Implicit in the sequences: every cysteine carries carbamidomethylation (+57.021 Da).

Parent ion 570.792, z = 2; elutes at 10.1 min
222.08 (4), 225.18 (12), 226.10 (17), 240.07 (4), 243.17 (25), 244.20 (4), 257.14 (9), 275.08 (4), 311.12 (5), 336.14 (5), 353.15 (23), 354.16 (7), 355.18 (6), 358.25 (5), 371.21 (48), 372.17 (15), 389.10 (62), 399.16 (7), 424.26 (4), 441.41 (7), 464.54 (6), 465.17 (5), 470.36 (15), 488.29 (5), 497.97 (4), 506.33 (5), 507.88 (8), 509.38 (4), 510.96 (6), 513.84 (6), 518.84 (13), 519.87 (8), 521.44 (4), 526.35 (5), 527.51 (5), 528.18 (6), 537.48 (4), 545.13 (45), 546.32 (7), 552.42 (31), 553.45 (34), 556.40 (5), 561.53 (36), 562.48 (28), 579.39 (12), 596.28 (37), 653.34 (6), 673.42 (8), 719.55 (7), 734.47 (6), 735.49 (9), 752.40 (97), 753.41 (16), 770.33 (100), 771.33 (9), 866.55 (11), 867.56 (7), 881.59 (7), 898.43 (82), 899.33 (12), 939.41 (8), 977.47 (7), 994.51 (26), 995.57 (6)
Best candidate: NKQPQGVNQQ
Posterior probability: 99%
Formula: C46H77N17O17 | Calculated mass: 1139.5683 Da | Bond coverage: 9 of 9 | Source protein: Translation initiation factor IF-2 (infB, P17889) | Termini: one end was not made by the enzyme
Fragment ions:
225.18: b2-H2O
226.10: b2-NH3
243.17: b2
257.14: y2-H2O
275.08: y2
353.15: b3-H2O
371.21: b3
389.10: y3
488.29: y4
513.84: y9(2+)
528.18: y5-NH3
545.13: y5
546.32: y5 isotope
561.53: precursor-H2O(2+)
596.28: b5
653.34: b6
673.42: y6
734.47: b7-H2O
752.40: b7
753.41: b7 isotope
770.33: y7
771.33: y7 isotope
866.55: b8
867.56: b8 isotope
898.43: y8
899.33: y8 isotope
977.47: b9-NH3
994.51: b9
995.57: b9 isotope

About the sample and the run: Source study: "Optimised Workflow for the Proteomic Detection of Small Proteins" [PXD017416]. Species sampled: Bacillus subtilis subsp. subtilis str. 168. Experimental condition: strain: 168 trp+; material: cells; extract: trypsin digest; method: LTQ Orbitrap Elite, CID. Digestion: trypsin. The experiment used CID for fragmentation. Fragment m/z values are accurate only to about 0.5.